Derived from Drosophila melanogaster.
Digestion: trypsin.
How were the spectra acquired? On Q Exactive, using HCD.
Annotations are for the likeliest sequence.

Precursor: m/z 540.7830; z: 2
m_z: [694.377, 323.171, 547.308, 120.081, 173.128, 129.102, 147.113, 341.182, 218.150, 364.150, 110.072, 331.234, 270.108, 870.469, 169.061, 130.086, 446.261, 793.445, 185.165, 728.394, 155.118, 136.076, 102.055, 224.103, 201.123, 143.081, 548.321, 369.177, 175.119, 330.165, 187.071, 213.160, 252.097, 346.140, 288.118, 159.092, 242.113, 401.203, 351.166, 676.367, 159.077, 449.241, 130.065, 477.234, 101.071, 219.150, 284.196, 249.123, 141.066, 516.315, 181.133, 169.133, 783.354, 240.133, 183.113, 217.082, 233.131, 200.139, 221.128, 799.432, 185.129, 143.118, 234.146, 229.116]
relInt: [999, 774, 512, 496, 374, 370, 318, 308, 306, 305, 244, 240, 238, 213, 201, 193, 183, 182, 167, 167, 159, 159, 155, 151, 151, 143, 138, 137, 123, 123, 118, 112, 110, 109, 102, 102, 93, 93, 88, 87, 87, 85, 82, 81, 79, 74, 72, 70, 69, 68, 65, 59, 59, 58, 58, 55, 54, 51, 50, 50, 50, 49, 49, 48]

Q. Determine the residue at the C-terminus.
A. That is lysine (K).

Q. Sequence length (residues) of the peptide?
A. It contains 10 residues.

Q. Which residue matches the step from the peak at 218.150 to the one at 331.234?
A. Peak-to-peak difference 113.084; matches leucine or isoleucine (L/I), residue mass 113.084.

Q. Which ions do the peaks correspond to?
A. 102.055 is a1 | 120.081 is imm. F | 129.102 is y1-H2O | 130.086 is y1-NH3 | 147.113 is y1 | 159.077 is a2 | 169.061 is b2-H2O | 185.129 is internal LA | 187.071 is b2 | 200.139 is y2-H2O | 201.123 is y2-NH3 | 217.082 is internal TD | 218.150 is y2 | 221.128 is internal FT-CO | 229.116 is internal DL | 249.123 is internal FT | 270.108 is b3-H2O | 288.118 is b3 | 330.165 is internal TDL | 331.234 is y3 | 346.140 is internal FTD-H2O | 364.150 is internal FTD | 369.177 is b4-H2O | 401.203 is internal TDLA | 446.261 is y4 | 449.241 is internal TVFT | 477.234 is internal FTDL | 547.308 is y5 | 676.367 is y6-H2O | 694.377 is y6 | 793.445 is y7

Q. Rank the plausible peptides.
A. EGTVFTDLAK
Est. probability: 99%
Not ruled out: none